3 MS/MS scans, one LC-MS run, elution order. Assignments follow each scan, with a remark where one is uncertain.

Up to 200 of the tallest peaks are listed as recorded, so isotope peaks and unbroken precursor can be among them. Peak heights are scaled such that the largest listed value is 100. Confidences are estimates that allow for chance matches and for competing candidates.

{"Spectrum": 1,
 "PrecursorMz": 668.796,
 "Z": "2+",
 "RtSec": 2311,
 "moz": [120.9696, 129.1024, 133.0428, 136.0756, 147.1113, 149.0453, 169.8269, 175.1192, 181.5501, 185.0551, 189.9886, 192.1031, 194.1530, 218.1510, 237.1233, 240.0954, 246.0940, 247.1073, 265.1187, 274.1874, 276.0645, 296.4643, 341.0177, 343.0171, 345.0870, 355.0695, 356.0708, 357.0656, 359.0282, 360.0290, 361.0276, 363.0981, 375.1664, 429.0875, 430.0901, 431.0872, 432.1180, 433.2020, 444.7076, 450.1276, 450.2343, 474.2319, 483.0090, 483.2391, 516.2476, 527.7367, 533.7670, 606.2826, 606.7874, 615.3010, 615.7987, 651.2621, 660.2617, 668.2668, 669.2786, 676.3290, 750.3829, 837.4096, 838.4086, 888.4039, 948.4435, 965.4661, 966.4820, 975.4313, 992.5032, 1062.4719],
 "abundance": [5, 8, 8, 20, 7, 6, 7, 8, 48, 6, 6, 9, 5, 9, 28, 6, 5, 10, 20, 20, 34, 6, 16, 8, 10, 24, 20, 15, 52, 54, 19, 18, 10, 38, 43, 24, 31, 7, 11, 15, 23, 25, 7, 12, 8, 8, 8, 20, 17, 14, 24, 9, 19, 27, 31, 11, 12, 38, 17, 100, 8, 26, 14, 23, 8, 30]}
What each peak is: no assignments
Call: unknown
Observed mass: 1335.577 Da
A peptide near this m/z would explain some peaks: C(+57.02)DSSPDSAEDVR (2+, m/z 669.27): y1 = 175.1192, y2 = 274.1874, b2 = 276.0645, b3 = 363.0981, b4 = 450.1276, y6 = 676.3290, y8 = 888.4039, y9 = 975.4313, y10 = 1062.4719

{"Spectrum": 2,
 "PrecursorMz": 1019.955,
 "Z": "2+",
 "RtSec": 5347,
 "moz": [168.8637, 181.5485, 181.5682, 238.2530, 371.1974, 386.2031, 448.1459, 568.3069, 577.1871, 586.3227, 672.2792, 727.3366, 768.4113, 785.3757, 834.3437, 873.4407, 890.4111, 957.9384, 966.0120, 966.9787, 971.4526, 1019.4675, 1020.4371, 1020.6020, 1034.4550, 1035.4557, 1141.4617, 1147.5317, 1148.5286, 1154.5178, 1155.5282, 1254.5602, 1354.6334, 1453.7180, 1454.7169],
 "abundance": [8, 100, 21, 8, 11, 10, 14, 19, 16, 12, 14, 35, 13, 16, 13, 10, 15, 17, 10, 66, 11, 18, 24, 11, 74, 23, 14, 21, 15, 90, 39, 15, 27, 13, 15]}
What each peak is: no assignments
Call: none found
Observed mass: 2037.895 Da

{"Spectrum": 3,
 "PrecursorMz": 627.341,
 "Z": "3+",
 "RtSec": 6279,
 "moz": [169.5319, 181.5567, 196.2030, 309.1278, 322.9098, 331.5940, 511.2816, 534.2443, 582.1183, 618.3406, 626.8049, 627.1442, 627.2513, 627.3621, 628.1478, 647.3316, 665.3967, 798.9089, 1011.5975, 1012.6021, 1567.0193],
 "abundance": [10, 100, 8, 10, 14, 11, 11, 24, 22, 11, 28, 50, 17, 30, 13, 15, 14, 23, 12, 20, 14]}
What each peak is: no assignments
Call: unidentified
Observed mass: 1879.001 Da

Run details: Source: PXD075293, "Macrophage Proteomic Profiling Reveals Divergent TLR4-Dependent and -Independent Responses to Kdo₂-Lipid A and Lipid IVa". The sample was prepared from Mus musculus. The peptides result from digestion with trypsin. Instrument: LTQ Orbitrap Elite; fragmentation: HCD.